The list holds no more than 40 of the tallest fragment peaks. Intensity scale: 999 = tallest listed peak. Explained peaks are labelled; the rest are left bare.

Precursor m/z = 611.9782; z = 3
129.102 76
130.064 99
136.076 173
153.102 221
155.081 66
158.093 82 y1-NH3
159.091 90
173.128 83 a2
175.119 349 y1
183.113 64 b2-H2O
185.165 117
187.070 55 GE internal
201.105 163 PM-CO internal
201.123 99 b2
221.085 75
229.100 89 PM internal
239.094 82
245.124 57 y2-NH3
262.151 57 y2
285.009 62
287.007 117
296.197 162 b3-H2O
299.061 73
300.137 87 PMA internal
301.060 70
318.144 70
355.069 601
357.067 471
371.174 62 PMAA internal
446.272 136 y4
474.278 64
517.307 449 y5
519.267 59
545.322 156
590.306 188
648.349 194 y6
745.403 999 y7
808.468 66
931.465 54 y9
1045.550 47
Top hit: VTILCTGSQGEPMAALSR
How sure: 90%
Modified residues: none | Monoisotopic mass: 1832.9125 Da | Precursor mass error: +0.2 ppm | Explained intensity: 52% | Protein match: Ribonuclease J (rnjA, A0A0B6AD46) | Residues: 293-310 | Order not shown by the fragments: V1-T2, I3-Q9, G10-E11, A15-L16

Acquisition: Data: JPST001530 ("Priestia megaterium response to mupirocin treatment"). The sample material stems from Priestia megaterium NBRC 15308 = ATCC 14581. Recorded for this sample: strain: NBRC 15308 (ATCC 14581). Digestion was done with trypsin. Mass spectrometer: Q Exactive.